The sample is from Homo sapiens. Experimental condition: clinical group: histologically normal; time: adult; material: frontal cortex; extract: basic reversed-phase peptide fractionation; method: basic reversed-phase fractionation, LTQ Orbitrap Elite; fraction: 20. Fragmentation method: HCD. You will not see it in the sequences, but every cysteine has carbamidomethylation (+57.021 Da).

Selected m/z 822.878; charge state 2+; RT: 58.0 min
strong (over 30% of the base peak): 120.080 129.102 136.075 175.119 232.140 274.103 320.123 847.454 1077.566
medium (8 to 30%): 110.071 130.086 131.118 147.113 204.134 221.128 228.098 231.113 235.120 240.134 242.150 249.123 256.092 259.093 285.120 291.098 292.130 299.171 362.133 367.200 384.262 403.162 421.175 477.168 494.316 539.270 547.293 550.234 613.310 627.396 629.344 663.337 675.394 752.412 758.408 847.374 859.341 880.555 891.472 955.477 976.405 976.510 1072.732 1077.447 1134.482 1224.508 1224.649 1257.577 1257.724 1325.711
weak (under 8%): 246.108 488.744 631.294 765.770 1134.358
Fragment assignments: y1 = 175.119; y2 = 232.140; y5 = 547.293; y6 = 675.394; y9^2 = 488.744; y10^2 = 539.270; y12^2 = 663.337; b3 = 320.123; b4 = 421.175; b4-H2O = 403.162; b5-H2O = 550.234; a3 = 292.130; F immonium = 120.080
Ranking: {"DGFTFTEGDKSLDGR": 0.99}
Modifications: none
Calculated mass: 1643.7427 Da
Cleavages seen: 8 of 14
Protein: Neural cell adhesion molecule 2 (NCAM2, O15394)
Neutral mass: 1643.741 Da